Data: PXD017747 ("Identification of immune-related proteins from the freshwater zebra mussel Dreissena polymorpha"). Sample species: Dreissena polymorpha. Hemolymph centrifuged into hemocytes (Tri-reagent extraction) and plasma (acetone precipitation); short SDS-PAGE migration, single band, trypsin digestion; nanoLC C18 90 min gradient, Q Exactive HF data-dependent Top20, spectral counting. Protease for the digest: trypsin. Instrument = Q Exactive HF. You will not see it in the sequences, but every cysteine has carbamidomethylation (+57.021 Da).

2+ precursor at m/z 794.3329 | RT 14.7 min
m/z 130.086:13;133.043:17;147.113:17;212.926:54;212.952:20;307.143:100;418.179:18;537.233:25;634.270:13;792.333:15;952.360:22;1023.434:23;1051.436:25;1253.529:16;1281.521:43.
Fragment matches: y_1-NH3 (130.086) | Imm-C(cam) (133.043) | y_1 (147.113) | y_2 (307.143) | y_3-H2O (418.179) | y_4 (537.233) | b_7 (792.333) | b_8 (952.360) | a_9 (1023.434) | b_9 (1051.436) | y_11-H2O (1253.529) | b_11 (1281.521)
Peptide: RCTSETGCVTECK
Probability correct: 99%
Alternatives: none in contention
Mods: only the fixed ones; Chemical formula: C59H102N20O25S3; Calculated monoisotopic mass: 1586.6487 Da; Precursor error: +1.6 ppm; Explained intensity: 79%; Bond coverage: 5 of 12; Protein match: Uncharacterized protein (DPMN_031324, A0A9D4RH80); Location: 1672-1684; Species: Dreissena polymorpha